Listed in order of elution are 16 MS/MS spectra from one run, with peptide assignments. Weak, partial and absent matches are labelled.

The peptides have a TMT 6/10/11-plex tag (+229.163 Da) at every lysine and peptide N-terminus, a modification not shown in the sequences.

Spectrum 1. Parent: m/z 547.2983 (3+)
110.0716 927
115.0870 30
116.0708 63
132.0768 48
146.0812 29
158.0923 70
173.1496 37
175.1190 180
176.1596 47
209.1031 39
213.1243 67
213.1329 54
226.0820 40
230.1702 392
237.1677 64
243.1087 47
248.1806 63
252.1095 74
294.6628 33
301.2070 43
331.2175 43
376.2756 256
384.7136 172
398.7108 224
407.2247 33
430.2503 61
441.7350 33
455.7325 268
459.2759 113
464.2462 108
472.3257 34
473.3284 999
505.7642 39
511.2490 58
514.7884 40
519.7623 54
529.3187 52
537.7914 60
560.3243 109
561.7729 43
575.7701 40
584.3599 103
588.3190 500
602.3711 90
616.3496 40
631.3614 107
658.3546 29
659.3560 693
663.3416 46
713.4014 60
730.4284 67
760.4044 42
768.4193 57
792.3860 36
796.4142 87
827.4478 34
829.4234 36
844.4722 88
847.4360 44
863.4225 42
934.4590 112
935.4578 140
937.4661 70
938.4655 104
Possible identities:
* TQEAHNQEPK (confidence 99%)
Modifications: only the fixed ones
Intensity explained: 72%
Organism: Equus caballus
Peak annotations: 110.0716: imm(H), 209.1031: internal AH, 230.1702: cleaved tag, 237.1677: y2(2+), 243.1087: internal NQ, 252.1095: internal HN, 331.2175: b1, 376.2756: y1, 398.7108: b5(2+), 455.7325: b6(2+), 459.2759: b2, 473.3284: y2, 511.2490: b7-17(2+), 519.7623: b7(2+), 560.3243: a3, 575.7701: b8-17(2+), 584.3599: y3-18, 588.3190: b3, 602.3711: y3, 631.3614: a4, 659.3560: b4, 713.4014: y4-17, 730.4284: y4, 768.4193: a5, 796.4142: b5, 827.4478: y5-17, 844.4722: y5
Probable second peptide in the scan: AEVSSGSAR [z=2] - 175.1190: y1, 430.2503: b2, 529.3187: b3, 616.3496: b4, 663.3416: y7, 760.4044: b6, 792.3860: y8, 847.4360: b7

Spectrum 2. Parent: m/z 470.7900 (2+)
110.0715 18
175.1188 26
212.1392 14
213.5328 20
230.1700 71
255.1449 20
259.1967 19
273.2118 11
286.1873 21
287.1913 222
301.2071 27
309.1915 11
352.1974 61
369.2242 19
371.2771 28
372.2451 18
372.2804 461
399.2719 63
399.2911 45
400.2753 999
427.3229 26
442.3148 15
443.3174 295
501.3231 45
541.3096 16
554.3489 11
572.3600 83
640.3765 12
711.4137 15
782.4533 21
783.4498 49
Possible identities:
* AVTAPPR (confidence 99%)
Modifications: only the fixed ones
Intensity explained: 67%
Organism: Equus caballus
Peak annotations: 175.1188: y1, 230.1700: cleaved tag, 255.1449: y2-17, 273.2118: a1, 301.2071: b1, 352.1974: y3-17, 369.2242: y3, 372.2804: a2, 400.2753: b2, 501.3231: b3, 541.3096: y5, 554.3489: b4-18, 572.3600: b4, 640.3765: y6

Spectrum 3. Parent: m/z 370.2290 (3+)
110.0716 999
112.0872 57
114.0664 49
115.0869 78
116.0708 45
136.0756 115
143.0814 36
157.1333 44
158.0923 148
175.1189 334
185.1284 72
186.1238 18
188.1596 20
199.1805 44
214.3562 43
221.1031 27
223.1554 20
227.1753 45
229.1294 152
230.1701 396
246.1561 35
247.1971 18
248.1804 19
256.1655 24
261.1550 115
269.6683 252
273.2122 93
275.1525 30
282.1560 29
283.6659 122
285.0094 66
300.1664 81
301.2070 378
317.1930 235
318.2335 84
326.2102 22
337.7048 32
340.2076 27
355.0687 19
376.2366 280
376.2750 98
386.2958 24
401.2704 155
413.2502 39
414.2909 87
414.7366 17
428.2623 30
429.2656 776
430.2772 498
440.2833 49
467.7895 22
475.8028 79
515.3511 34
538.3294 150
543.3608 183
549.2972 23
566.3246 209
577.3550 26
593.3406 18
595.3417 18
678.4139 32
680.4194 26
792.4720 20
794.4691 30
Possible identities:
* AQHLLAAR (confidence 99%)
Modifications: only the fixed ones
Intensity explained: 75%
Organism: Equus caballus
Peak annotations: 110.0716: imm(H), 112.0872: imm(R-17), 115.0869: internal AA-28, 143.0814: internal AA, 157.1333: internal LA-28, 158.0923: y1-17, 175.1189: y1, 185.1284: internal LA, 199.1805: internal LL-28, 227.1753: internal LL, 229.1294: y2-17, 230.1701: cleaved tag, 246.1561: y2, 256.1655: internal LAA, 273.2122: a1, 275.1525: b3-17(2+), 283.6659: b3(2+), 300.1664: y3-17, 301.2070: b1, 317.1930: y3, 340.2076: b4(2+), 401.2704: a2, 413.2502: y4-17, 429.2656: b2, 430.2772: y4, 467.7895: b7(2+), 538.3294: a3, 543.3608: y5, 549.2972: b3-17, 566.3246: b3, 680.4194: y6

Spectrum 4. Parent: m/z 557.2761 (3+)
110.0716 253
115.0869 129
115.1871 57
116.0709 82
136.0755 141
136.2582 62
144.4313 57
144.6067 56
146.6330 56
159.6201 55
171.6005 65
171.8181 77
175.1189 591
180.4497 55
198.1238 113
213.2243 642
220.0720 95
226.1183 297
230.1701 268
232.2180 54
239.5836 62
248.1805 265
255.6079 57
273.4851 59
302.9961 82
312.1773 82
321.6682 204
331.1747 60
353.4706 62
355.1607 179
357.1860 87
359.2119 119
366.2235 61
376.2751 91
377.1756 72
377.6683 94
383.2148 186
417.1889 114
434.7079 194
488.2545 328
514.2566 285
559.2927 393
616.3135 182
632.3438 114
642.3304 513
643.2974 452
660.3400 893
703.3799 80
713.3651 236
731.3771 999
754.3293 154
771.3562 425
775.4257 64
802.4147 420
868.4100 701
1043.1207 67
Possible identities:
* EEATAAPQEMAHR (confidence 99%)
Modifications: only the fixed ones
Intensity explained: 73%
Organism: Equus caballus
Peak annotations: 110.0716: imm(H), 175.1189: y1, 198.1238: internal PQ-28, 226.1183: internal PQ, 230.1701: cleaved tag, 312.1773: y2, 355.1607: internal PQE, 359.2119: b1, 377.1756: y6-18(2+), 377.6683: y6-17(2+), 383.2148: y3, 434.7079: y7(2+), 488.2545: b2, 514.2566: y4, 559.2927: b3, 632.3438: a4, 642.3304: b4-18, 643.2974: y5, 660.3400: b4, 703.3799: a5, 713.3651: b5-18, 731.3771: b5, 754.3293: y6-17, 771.3562: y6, 802.4147: b6, 868.4100: y7

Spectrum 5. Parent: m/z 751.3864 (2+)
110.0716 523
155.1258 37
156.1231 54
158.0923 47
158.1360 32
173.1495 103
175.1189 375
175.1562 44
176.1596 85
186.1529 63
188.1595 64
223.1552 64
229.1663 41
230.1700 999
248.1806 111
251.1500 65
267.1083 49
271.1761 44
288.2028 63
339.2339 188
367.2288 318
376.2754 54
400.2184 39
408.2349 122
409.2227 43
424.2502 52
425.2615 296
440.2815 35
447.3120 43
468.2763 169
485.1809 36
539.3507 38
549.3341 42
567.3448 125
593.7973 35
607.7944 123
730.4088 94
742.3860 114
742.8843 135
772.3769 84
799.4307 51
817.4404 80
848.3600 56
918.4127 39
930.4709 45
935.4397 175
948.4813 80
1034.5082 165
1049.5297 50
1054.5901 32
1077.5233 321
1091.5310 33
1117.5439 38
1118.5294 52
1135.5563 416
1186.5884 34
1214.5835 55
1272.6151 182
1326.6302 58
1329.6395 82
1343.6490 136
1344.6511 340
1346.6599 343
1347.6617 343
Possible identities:
* HTVYSMEHIR (confidence 99%)
Modifications: only the fixed ones
Intensity explained: 71%
Organism: Equus caballus
Peak annotations: 110.0716: imm(H), 158.0923: y1-17, 175.1189: y1, 223.1552: internal HI-28, 230.1700: cleaved tag, 251.1500: internal HI, 267.1083: internal EH, 271.1761: y2-17, 288.2028: y2, 339.2339: a1, 367.2288: b1, 400.2184: b5-18(2+), 408.2349: y3-17, 409.2227: b5(2+), 425.2615: y3, 440.2815: a2, 468.2763: b2, 485.1809: internal SMEH, 539.3507: a3, 549.3341: b3-18, 567.3448: b3, 607.7944: b8(2+), 730.4088: b4, 742.3860: precursor-18(2+), 742.8843: precursor-17(2+), 772.3769: y6, 799.4307: b5-18, 817.4404: b5, 918.4127: y7-17, 930.4709: b6-18, 935.4397: y7, 948.4813: b6, 1034.5082: y8, 1049.5297: a7, 1077.5233: b7, 1117.5439: y9-18, 1118.5294: y9-17, 1135.5563: y9, 1186.5884: a8, 1214.5835: b8

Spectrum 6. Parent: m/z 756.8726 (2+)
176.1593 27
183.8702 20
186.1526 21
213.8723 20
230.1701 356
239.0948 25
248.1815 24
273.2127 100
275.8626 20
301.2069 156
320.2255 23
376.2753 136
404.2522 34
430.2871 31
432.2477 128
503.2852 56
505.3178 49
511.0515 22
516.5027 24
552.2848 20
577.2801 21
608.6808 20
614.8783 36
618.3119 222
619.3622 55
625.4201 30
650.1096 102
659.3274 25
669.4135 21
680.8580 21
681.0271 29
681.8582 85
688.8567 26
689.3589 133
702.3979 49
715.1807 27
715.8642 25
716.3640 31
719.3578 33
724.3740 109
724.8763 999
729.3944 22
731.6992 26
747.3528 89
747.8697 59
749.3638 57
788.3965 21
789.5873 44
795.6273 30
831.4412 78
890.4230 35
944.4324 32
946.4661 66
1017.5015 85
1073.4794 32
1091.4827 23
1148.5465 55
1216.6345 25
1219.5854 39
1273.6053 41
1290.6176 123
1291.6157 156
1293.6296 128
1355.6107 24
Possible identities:
* AMADEM(+15.99)NEK (confidence 99%)
Modifications: oxidation on M6
Intensity explained: 63%
Organism: Equus caballus
Peak annotations: 230.1701: cleaved tag, 273.2127: a1, 301.2069: b1, 376.2753: y1, 404.2522: a2, 432.2477: b2, 503.2852: b3, 505.3178: y2, 618.3119: b4, 619.3622: y3, 702.3979: y4-64, 719.3578: a5, 724.8763: precursor-64(2+), 747.3528: b5, 747.8697: precursor-18(2+), 749.3638: y4-17, 831.4412: y5-64, 944.4324: b7-64, 946.4661: y6-64, 1017.5015: y7-64, 1073.4794: b8-64, 1148.5465: y8-64

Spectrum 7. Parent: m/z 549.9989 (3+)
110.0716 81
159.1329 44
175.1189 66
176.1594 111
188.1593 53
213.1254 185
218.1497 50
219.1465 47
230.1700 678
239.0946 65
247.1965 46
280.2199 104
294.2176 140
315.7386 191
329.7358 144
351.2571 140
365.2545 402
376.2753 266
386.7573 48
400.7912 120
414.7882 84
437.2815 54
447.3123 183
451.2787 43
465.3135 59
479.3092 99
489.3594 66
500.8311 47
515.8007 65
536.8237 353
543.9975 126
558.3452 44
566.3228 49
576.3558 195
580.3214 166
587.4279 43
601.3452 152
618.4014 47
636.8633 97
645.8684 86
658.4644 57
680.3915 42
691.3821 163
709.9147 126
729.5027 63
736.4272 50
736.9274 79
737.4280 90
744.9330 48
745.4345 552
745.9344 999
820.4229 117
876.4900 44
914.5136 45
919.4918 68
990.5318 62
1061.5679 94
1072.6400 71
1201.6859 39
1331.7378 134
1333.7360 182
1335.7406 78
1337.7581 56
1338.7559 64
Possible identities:
* KAAVEDEAK (confidence 99%)
Modifications: only the fixed ones
Intensity explained: 45%
Organism: Equus caballus
Peak annotations: 230.1700: cleaved tag, 294.2176: b1(2+), 329.7358: b2(2+), 365.2545: b3(2+), 376.2753: y1, 414.7882: b4(2+), 447.3123: y2, 479.3092: b5(2+), 536.8237: b6(2+), 543.9975: precursor-18(3+), 558.3452: y3-18, 576.3558: y3, 587.4279: b1, 601.3452: b7(2+), 636.8633: b8(2+), 658.4644: b2, 691.3821: y4, 729.5027: b3, 820.4229: y5, 919.4918: y6, 990.5318: y7, 1061.5679: y8, 1072.6400: b6, 1201.6859: b7

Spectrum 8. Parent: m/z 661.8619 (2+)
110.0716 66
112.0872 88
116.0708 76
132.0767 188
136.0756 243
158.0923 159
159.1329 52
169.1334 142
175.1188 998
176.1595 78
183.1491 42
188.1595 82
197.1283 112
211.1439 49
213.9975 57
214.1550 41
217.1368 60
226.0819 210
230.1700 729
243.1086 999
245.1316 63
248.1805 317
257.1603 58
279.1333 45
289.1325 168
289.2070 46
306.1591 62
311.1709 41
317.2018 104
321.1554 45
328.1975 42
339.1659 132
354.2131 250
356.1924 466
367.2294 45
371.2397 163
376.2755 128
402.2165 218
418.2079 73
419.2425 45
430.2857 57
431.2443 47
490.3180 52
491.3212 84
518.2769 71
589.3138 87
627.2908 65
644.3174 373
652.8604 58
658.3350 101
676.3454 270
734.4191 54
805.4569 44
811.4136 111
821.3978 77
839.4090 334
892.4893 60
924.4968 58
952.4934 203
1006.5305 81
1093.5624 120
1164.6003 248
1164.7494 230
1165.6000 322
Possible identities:
* SNSASYIPVR (confidence 99%)
Modifications: only the fixed ones
Intensity explained: 44%
Organism: Equus caballus
Peak annotations: 112.0872: imm(R-17), 136.0756: imm(Y), 158.0923: y1-17, 175.1188: y1, 230.1700: cleaved tag, 257.1603: y2-17, 289.2070: a1, 317.2018: b1, 354.2131: y3-17, 371.2397: y3, 431.2443: b2, 518.2769: b3, 589.3138: b4, 652.8604: precursor-18(2+), 658.3350: b5-18, 676.3454: b5, 734.4191: y6, 805.4569: y7, 811.4136: a6, 821.3978: b6-18, 839.4090: b6, 892.4893: y8, 924.4968: a7, 952.4934: b7, 1006.5305: y9

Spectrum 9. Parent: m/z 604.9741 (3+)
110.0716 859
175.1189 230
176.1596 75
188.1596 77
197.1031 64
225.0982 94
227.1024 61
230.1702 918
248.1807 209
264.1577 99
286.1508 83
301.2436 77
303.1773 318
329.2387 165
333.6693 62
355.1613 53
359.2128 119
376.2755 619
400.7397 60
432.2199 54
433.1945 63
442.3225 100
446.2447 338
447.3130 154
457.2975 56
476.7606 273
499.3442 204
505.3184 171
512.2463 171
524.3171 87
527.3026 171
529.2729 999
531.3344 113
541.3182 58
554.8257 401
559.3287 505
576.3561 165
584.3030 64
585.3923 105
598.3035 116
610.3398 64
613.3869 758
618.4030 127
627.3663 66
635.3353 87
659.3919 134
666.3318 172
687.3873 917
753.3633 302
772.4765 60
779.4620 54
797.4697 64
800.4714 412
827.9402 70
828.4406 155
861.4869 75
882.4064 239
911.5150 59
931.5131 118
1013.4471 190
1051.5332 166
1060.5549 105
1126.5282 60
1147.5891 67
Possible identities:
* ESLQLMESHPEQR (confidence 99%)
Modifications: only the fixed ones
Intensity explained: 60%
Organism: Equus caballus
Peak annotations: 110.0716: imm(H), 175.1189: y1, 197.1031: internal SH-28, 225.0982: internal SH, 227.1024: internal PE, 230.1702: cleaved tag, 286.1508: y2-17, 303.1773: y2, 333.6693: y5(2+), 355.1613: internal PEQ, 359.2128: b1, 432.2199: y3, 433.1945: y7-17(2+), 446.2447: b2, 512.2463: y4-17, 529.2729: y4, 531.3344: a3, 541.3182: b3-18, 559.3287: b3, 659.3919: a4, 666.3318: y5, 687.3873: b4, 753.3633: y6, 772.4765: a5, 800.4714: b5, 882.4064: y7, 931.5131: b6, 1013.4471: y8, 1060.5549: b7, 1126.5282: y9, 1147.5891: b8

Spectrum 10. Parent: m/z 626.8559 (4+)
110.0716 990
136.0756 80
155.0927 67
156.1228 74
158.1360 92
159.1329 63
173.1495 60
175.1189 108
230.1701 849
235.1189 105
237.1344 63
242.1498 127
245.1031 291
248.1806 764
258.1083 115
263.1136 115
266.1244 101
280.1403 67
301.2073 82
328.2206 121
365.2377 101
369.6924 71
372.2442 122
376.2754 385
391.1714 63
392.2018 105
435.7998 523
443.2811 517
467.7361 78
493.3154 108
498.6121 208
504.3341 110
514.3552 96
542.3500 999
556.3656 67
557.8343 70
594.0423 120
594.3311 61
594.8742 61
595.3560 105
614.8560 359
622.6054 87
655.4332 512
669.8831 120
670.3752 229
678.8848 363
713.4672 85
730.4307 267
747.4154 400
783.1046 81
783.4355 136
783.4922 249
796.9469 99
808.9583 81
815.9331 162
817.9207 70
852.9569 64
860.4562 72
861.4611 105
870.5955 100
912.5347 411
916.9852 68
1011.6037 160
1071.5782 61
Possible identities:
* AAAVLQEVHQNEDHKK (confidence 99%)
Modifications: only the fixed ones
Intensity explained: 68%
Organism: Equus caballus
Peak annotations: 110.0716: imm(H), 230.1701: cleaved tag, 237.1344: internal VH, 242.1498: internal LQ, 258.1083: internal QE, 266.1244: internal HQ, 301.2073: b1, 372.2442: b2, 376.2754: y1, 435.7998: y3(2+), 443.2811: b3, 493.3154: y4(2+), 498.6121: y8(3+), 514.3552: a4, 542.3500: b4, 557.8343: y5(2+), 614.8560: y6(2+), 622.6054: precursor-17(4+), 655.4332: b5, 669.8831: y7-18(2+), 670.3752: y7-17(2+), 678.8848: y7(2+), 747.4154: y8(2+), 783.4922: b6, 796.9469: y9(2+), 817.9207: b13(2+), 852.9569: y10-17(2+), 870.5955: y3, 912.5347: b7, 916.9852: y11-17(2+), 1011.6037: b8

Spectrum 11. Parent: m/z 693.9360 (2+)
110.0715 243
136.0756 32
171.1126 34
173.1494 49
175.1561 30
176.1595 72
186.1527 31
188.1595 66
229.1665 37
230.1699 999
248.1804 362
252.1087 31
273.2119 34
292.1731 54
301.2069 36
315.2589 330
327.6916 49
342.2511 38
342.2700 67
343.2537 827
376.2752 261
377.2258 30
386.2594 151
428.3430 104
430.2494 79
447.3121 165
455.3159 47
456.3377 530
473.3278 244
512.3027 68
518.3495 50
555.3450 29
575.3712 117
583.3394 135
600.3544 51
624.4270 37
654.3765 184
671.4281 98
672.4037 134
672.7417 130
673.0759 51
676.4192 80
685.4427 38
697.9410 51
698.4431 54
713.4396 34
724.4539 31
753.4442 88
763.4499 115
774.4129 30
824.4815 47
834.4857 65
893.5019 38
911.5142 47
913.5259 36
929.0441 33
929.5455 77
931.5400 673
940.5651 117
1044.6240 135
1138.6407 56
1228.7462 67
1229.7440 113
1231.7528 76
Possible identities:
* LLQENLAK (confidence 50%)
* LIQENLAK (confidence 50%)
Peak annotations for the first candidate: 230.1699: cleaved tag, 315.2589: a1, 343.2537: b1, 376.2752: y1, 428.3430: a2, 447.3121: y2, 456.3377: b2, 685.4427: a4, 713.4396: b4, 913.5259: y6-18, 931.5400: y6, 940.5651: b6, 1044.6240: y7

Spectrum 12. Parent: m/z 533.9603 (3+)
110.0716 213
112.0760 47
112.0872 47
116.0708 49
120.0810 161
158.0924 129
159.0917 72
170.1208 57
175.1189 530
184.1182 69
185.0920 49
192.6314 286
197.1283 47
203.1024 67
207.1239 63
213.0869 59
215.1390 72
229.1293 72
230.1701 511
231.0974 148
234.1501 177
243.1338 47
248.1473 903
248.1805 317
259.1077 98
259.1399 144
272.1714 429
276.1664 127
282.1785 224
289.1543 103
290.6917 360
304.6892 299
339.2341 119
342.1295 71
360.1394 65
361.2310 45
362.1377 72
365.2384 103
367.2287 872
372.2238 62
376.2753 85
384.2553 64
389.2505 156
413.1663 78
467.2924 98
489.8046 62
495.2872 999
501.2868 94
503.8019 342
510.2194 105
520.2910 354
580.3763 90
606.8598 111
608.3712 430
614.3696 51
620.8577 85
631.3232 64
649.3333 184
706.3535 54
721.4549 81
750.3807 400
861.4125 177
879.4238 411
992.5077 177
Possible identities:
* HQLLETEMLTR (confidence 99%)
Modifications: only the fixed ones
Intensity explained: 69%
Organism: Equus caballus
Peak annotations: 110.0716: imm(H), 112.0872: imm(R-17), 158.0924: y1-17, 175.1189: y1, 184.1182: b1(2+), 197.1283: internal LT-18, 203.1024: internal ET-28, 213.0869: internal ET-18, 215.1390: internal LT, 230.1701: cleaved tag, 231.0974: internal ET, 243.1338: internal LE, 248.1473: b2(2+), 259.1399: y2-17, 276.1664: y2, 304.6892: b3(2+), 339.2341: a1, 342.1295: internal ETE-18, 360.1394: internal ETE, 361.2310: b4(2+), 362.1377: internal TEM, 367.2287: b1, 372.2238: y3-17, 389.2505: y3, 467.2924: a2, 495.2872: b2, 520.2910: y4, 580.3763: a3, 608.3712: b3, 631.3232: y5-18, 649.3333: y5, 721.4549: b4, 750.3807: y6, 861.4125: y7-18, 879.4238: y7, 992.5077: y8

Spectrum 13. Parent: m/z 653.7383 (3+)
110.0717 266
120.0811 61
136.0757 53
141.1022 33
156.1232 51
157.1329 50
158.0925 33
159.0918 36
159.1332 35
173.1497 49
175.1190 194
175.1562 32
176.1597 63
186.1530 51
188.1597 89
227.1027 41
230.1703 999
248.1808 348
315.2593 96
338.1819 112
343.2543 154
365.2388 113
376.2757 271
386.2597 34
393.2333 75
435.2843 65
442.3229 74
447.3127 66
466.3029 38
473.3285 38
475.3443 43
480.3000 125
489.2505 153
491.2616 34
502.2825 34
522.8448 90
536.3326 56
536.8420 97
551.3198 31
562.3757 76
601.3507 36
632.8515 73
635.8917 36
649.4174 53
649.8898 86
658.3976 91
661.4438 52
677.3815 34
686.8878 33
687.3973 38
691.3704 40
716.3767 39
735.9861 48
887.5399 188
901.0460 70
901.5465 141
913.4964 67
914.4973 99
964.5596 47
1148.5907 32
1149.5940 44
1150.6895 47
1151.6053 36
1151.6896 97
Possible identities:
* GSDIKLPEVSVK (confidence 99%)
Modifications: only the fixed ones
Intensity explained: 36%
Organism: Equus caballus
Peak annotations: 230.1703: cleaved tag, 376.2757: y1, 475.3443: y2, 480.3000: b5(2+), 489.2505: b3, 536.8420: b6(2+), 562.3757: y3, 649.8898: b8(2+), 661.4438: y4, 735.9861: y9(2+), 887.5399: y6

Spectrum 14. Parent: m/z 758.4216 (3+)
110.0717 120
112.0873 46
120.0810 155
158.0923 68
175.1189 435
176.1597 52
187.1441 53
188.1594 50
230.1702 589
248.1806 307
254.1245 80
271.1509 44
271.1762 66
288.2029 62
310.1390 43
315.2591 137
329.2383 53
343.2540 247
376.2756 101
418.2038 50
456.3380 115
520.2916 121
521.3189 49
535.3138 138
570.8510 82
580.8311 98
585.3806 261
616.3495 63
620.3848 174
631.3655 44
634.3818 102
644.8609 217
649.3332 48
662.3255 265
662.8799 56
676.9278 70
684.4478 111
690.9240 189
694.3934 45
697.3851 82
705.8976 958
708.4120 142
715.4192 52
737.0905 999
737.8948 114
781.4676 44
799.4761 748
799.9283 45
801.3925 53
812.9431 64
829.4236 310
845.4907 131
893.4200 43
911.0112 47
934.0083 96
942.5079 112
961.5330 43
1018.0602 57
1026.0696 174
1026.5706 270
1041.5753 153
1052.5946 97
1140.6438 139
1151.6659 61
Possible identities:
* LLEVDNRVVLPM(+15.99)EMTIR (confidence 99%)
Modifications: oxidation on M12
Intensity explained: 66%
Peak annotations: 112.0873: imm(R-17), 158.0923: y1-17, 175.1189: y1, 230.1702: cleaved tag, 271.1762: y2-17, 288.2029: y2, 315.2591: a1, 343.2540: b1, 456.3380: b2, 520.2916: y4, 535.3138: b7(2+), 585.3806: b3, 634.3818: b9(2+), 649.3332: y5, 684.4478: b4, 690.9240: b10(2+), 705.8976: y12-64(2+), 737.0905: precursor-64(3+), 737.8948: y12(2+), 781.4676: b5-18, 799.4761: b5, 829.4236: y7-64, 893.4200: y7, 934.0083: b14-18(2+), 942.5079: y8-64, 1041.5753: y9-64, 1052.5946: b7-17, 1140.6438: y10-64, 1151.6659: b8-17

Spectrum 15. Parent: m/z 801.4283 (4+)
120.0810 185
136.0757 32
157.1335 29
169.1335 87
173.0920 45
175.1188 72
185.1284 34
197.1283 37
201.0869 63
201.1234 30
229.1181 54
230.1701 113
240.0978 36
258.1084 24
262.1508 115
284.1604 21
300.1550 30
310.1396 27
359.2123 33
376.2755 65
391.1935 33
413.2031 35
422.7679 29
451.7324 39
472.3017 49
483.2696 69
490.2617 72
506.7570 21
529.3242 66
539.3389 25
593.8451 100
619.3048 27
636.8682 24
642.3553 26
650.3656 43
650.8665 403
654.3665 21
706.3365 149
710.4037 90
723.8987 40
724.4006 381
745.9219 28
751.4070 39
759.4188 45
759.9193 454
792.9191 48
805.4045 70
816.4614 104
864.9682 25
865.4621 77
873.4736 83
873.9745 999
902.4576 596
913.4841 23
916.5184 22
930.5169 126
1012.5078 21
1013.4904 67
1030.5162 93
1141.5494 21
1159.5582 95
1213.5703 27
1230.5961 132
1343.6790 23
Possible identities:
* QKEVNENFAIDLIAEQPVSEVESR (confidence 99%)
Modifications: only the fixed ones
Intensity explained: 88%
Organism: Equus caballus
Peak annotations: 120.0810: imm(F), 157.1335: internal AI-28, 169.1335: internal PV-28, 173.0920: internal AE-28, 175.1188: y1, 185.1284: internal AI, 197.1283: internal PV, 201.0869: internal AE, 201.1234: internal EV-28, 229.1181: internal EV, 230.1701: cleaved tag, 240.0978: internal EQ-18, 258.1084: internal EQ, 262.1508: y2, 284.1604: internal PVS, 300.1550: internal AID, 391.1935: y3, 413.2031: internal PVSE, 422.7679: b3(2+), 451.7324: y8(2+), 472.3017: b4(2+), 490.2617: y4, 506.7570: y9-18(2+), 529.3242: b5(2+), 593.8451: b6(2+), 619.3048: y5, 642.3553: b7-17(2+), 650.8665: b7(2+), 706.3365: y6, 724.4006: b8(2+), 751.4070: b9-17(2+), 759.9193: b9(2+), 805.4045: y7, 816.4614: b10(2+), 864.9682: b11-18(2+), 865.4621: b11-17(2+), 873.9745: b11(2+), 902.4576: y8, 930.5169: b12(2+), 1012.5078: y9-18, 1013.4904: y9-17, 1030.5162: y9, 1141.5494: y10-18, 1159.5582: y10, 1213.5703: y11-17, 1230.5961: y11, 1343.6790: y12

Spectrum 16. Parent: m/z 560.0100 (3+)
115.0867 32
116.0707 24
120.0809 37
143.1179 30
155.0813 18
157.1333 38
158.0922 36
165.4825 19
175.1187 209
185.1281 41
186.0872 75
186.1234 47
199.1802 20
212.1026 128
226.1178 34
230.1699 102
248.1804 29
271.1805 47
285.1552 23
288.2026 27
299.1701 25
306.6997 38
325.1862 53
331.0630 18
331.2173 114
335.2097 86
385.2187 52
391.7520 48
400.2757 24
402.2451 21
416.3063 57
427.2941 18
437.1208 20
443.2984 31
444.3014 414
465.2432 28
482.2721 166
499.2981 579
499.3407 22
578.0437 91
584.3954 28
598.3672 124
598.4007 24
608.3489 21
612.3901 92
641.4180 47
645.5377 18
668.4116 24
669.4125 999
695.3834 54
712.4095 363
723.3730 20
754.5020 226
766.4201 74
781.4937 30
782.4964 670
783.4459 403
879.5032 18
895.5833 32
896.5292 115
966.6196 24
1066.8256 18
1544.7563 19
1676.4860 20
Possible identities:
* TLPAGLLANVPNLR (confidence 99%)
Modifications: only the fixed ones
Intensity explained: 86%
Organism: Equus caballus
Peak annotations: 157.1333: internal LA-28, 158.0922: y1-17, 175.1187: y1, 185.1281: internal LA, 186.0872: internal AN, 212.1026: internal PN, 226.1178: internal PAG, 230.1699: cleaved tag, 285.1552: internal ANV, 288.2026: y2, 299.1701: internal LAN, 325.1862: internal PNL, 331.2173: b1, 385.2187: y3-17, 402.2451: y3, 416.3063: a2, 444.3014: b2, 482.2721: y4-17, 499.2981: y4, 584.3954: a4, 598.3672: y5, 612.3901: b4, 641.4180: a5, 669.4125: b5, 695.3834: y6-17, 712.4095: y6, 754.5020: a6, 766.4201: y7-17, 782.4964: b6, 783.4459: y7, 879.5032: y8-17, 895.5833: b7, 896.5292: y8, 966.6196: b8

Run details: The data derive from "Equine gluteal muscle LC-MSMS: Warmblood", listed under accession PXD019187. Sample species: Equus caballus. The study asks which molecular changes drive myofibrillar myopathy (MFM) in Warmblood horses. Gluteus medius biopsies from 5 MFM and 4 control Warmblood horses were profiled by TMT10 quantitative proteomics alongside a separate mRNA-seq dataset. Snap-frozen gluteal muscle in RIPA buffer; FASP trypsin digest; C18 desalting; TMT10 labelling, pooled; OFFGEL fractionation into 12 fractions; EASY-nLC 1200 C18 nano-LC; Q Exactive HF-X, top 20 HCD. Conditions of this sample: strain: Warmblood; material: gluteus medius muscle; mixed groups: myofibrillar myopathy and control horses in one TMT10 set; extract: RIPA buffer protein extract, tryptic peptides. Digest: trypsin.